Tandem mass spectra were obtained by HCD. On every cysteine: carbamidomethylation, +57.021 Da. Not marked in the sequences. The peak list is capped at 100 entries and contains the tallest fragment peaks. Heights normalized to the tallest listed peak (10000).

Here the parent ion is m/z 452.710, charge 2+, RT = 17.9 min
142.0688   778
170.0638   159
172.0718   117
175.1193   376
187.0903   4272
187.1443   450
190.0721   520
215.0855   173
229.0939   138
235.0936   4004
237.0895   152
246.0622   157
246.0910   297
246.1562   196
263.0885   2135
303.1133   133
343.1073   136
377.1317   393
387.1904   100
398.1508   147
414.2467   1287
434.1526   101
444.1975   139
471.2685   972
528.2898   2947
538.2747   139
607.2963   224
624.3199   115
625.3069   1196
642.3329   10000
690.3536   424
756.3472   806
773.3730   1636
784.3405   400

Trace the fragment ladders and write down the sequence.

For precursor m/z 452.710 and charge 2+: neutral mass 903.405 Da.

y ions read from the C-terminal end; the starting point is water plus a proton (19.018):
y1 175.1193: +156.1015 = R
y2 246.1562: +71.0369 = A
y4 414.2467: +168.0905 = possibly A + P (order not shown)
y5 471.2685: +57.0218 = G
y6 528.2898: +57.0213 = G
y7 642.3329: +114.0431 = N
y8 773.3730: +131.0401 = M
Whole peptide (MH+) minus the last y ion: 131.04 = M

b series from the N-terminal end, starting value H+ (1.007):
b2 263.0885: +262.0812 = possibly D + F, or D + M(+15.99), or M + M (order not shown)
b3 377.1317: +114.0432 = N
b4 434.1526: +57.0209 = G

Partial sequence: MMNGG{168.0905}AR.

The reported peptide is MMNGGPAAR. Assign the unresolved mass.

168.0905 Da is PA, whose residues add up to 168.090.
The whole peptide comes to 903.405 Da, against 903.405 measured.

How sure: 99%
Peak annotations: 172.0718: internal NG, 175.1193: y1, 229.0939: internal NGG, 235.0936: a2, 246.0910: internal MN, 246.1562: y2, 263.0885: b2, 303.1133: internal MNG, 377.1317: b3, 387.1904: y8^2+, 414.2467: y4, 434.1526: b4, 444.1975: precursor-NH3^2+, 471.2685: y5, 528.2898: y6, 625.3069: y7-NH3, 642.3329: y7, 756.3472: y8-NH3, 773.3730: y8